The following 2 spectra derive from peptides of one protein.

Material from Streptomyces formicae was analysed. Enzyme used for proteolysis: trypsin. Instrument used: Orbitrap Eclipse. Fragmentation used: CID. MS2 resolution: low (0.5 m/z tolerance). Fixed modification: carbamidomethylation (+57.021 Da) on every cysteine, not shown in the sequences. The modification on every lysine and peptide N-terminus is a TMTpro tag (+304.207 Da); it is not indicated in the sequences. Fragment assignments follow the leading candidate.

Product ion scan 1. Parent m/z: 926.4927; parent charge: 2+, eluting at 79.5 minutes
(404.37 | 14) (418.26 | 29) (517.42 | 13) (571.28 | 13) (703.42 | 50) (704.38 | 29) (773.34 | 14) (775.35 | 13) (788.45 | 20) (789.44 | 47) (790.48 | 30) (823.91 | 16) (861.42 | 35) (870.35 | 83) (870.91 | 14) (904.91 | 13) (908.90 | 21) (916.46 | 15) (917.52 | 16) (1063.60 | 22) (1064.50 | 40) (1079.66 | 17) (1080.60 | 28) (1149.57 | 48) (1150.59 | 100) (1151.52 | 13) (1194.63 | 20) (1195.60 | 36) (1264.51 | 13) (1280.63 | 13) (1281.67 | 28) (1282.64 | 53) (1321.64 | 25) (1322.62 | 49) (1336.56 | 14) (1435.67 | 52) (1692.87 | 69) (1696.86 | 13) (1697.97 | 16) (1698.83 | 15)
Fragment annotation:
789.44	y(7)
1149.57	y(11)
1264.51	y(12) +D
1321.64	y(13) +G
418.26	b(1) +L
703.42	b(4) +IGD
1063.60	b(8)
1150.59	b(9) +S
917.52	prec-H2O^2+
704.38	b(4) isotope
790.48	y(7) isotope
1151.52	b(9) isotope
Ranking:
  LIGDGMGDSEITLAR | confident

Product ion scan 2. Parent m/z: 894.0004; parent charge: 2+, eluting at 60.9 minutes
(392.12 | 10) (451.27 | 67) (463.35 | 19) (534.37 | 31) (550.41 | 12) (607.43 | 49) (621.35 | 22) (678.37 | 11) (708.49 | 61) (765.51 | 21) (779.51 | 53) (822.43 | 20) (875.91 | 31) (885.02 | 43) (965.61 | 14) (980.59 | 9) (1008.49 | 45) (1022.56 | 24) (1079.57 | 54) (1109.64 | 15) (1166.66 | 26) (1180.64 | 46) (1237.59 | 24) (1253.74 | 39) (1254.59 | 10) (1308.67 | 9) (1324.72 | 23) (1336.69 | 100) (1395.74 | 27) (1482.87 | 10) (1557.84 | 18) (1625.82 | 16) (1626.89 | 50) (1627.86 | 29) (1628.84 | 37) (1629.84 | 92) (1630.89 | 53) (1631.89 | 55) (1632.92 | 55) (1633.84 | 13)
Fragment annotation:
451.27	y(1) +K
550.41	y(2) +V
607.43	y(3) +G
708.49	y(4) +T
779.51	y(5) +A
965.61	y(6) +W
1022.56	y(7) +G
1109.64	y(8) +S
1166.66	y(9) +G
1253.74	y(10) +S
1324.72	y(11) +A
1395.74	y(12) +A
392.12	b(1) +S
463.35	b(2) +A
534.37	b(3) +A
621.35	b(4) +S
678.37	b(5) +G
765.51	b(6) +S
822.43	b(7) +G
1008.49	b(8) +W
1079.57	b(9) +A
1180.64	b(10) +T
1237.59	b(11) +G
1336.69	b(12) +V
980.59	a(8)
1308.67	a(12)
885.02	prec-H2O^2+
1254.59	y(10) isotope
Ranking:
  SAASGSGWATGVK | confident

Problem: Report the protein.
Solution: Alkaline phosphatase (KY5_4199c, A0A291QCJ4).

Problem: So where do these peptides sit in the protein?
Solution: LIGDGMGDSEITLAR (57-71), SAASGSGWATGVK (109-121).

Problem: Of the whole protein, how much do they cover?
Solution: They cover 28 of 461 residues (6%).